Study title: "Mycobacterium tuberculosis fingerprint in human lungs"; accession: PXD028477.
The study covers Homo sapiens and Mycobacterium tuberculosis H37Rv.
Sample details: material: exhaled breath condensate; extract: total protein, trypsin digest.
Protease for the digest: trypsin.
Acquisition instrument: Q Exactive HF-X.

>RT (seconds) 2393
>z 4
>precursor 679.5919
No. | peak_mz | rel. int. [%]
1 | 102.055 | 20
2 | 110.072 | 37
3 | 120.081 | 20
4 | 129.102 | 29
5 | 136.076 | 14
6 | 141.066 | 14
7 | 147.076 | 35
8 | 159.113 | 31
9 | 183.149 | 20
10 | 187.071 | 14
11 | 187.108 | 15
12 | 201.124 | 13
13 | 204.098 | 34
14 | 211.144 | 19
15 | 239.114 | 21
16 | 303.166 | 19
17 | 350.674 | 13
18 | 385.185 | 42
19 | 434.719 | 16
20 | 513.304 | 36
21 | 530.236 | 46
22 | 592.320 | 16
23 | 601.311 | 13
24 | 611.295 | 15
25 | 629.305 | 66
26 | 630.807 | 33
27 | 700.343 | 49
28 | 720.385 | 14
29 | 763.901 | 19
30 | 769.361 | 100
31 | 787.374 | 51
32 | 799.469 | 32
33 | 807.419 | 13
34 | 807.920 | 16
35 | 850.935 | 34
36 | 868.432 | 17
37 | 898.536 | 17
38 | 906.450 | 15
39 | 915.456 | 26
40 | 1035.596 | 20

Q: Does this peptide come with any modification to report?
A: The answer is no.

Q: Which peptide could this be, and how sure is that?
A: HTFSGVASVESSSGEAFHVGKTPIVGQ
Reliability: high, 99%

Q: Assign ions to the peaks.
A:
102.055: imm E
110.072: imm H
120.081: imm F
147.076: y1
159.113: SV-CO internal
183.149: PI-CO internal
187.071: y2-NH3
187.108: SV internal
204.098: y2
211.144: PI internal
239.114: b2
303.166: y3
350.674: b7++
385.185: b8-H2O++
434.719: b9-H2O++
513.304: y5
530.236: b5
601.311: a6
611.295: b6-H2O
629.305: b6
700.343: b7
720.385: y14++
763.901: y15++
769.361: b8-H2O
787.374: b8
799.469: y8
807.419: y16++
807.920: y16++ isotope
850.935: y17++
868.432: b9-H2O
898.536: y9
906.450: y18-H2O++
915.456: y18++
1035.596: y10

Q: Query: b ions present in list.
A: b2, b5, b6, b7 and b8.